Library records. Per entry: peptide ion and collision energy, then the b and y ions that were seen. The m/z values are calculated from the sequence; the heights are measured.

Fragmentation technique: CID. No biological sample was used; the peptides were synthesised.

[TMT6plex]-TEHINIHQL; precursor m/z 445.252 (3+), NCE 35
260.160 : 7 [y2]
299.163 : 49 [b3++]
355.705 : 20 [b4++]
369.219 : 7 [y6++]
397.219 : 5 [y3]
412.727 : 27 [b5++]
437.748 : 5 [y7++]
460.260 : 20 [b2]
469.269 : 22 [b6++]
510.303 : 5 [y4]
537.798 : 100 [b7++]
597.319 : 41 [b3]
601.828 : 20 [b8++]
624.346 : 25 [y5]
710.403 : 2 [b4]
737.430 : 8 [y6]
824.446 : 2 [b5]
937.530 : 8 [b6]

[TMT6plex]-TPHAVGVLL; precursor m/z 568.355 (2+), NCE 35
245.186 : 3 [y2]
318.687 : 7 [b4++]
331.218 : 2 [b1]
354.724 : 3 [y7++]
368.221 : 11 [b5++]
396.732 : 61 [b6++]
446.266 : 100 [b7++]
500.344 : 2 [y5]
502.808 : 68 [b8++]
636.367 : 6 [b4]
735.435 : 8 [b5]
792.457 : 1 [b6]
891.525 : 5 [b7]

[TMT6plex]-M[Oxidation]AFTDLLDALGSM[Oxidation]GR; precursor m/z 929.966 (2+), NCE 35
707.350 : 100 [y7]
811.386 : 60 [b5]
1048.546 : 60 [y10]
1152.581 : 80 [b8]

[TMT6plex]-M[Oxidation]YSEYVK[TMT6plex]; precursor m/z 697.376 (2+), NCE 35
376.276 : 100 [y1]
638.407 : 100 [y3]
1017.545 : 100 [y6]
1018.475 : 100 [b6]

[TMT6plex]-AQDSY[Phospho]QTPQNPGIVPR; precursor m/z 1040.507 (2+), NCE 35
301.207 : 3 [b1]
371.240 : 12 [y3]
429.266 : 12 [b2]
484.324 : 4 [y4]
541.346 : 5 [y5]
544.293 : 68 [b3]
603.833 : 1 [y11++]
631.325 : 6 [b4]
638.398 : 77 [y6]
752.441 : 23 [y7]
874.355 : 5 [b5]
880.500 : 3 [y8]
890.407 : 2 [y15++]
977.553 : 100 [y9]
1002.413 : 21 [b6]
1078.600 : 20 [y10]
1103.461 : 20 [b7]
1200.514 : 1 [b8]
1206.659 : 8 [y11]
1328.572 : 17 [b9]
1442.615 : 47 [b10]
1449.689 : 5 [y12]
1536.721 : 54 [y13]
1539.668 : 3 [b11]
1596.689 : 1 [b12]
1651.748 : 10 [y14]
1709.773 : 14 [b13]
1808.842 : 28 [b14]
1905.895 : 2 [b15]

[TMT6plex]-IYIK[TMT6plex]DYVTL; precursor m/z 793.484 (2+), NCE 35
343.254 : 9 [b1]
488.833 : 6 [b4++]
506.318 : 8 [b2]
546.347 : 76 [b5++]
619.402 : 5 [b3]
627.879 : 36 [b6++]
677.413 : 100 [b7++]
727.937 : 43 [b8++]
967.566 : 7 [y6]
1080.650 : 5 [y7]
1091.687 : 2 [b5]
1243.714 : 15 [y8]
1254.750 : 1 [b6]
1353.818 : 1 [b7]

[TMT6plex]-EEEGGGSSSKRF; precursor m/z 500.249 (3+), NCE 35
166.086 : 23 [y1]
312.677 : 23 [y5++]
322.187 : 15 [y2]
356.193 : 15 [y6++]
359.213 : 15 [b1]
384.704 : 31 [y7++]
413.214 : 23 [y8++]
441.725 : 85 [y9++]
450.282 : 46 [y3]
488.255 : 100 [b2]
537.314 : 38 [y4]
617.298 : 69 [b3]
624.346 : 46 [y5]
674.319 : 23 [b4]
711.378 : 15 [y6]
731.341 : 38 [b5]
768.400 : 8 [y7]
788.362 : 38 [b6]
875.394 : 8 [b7]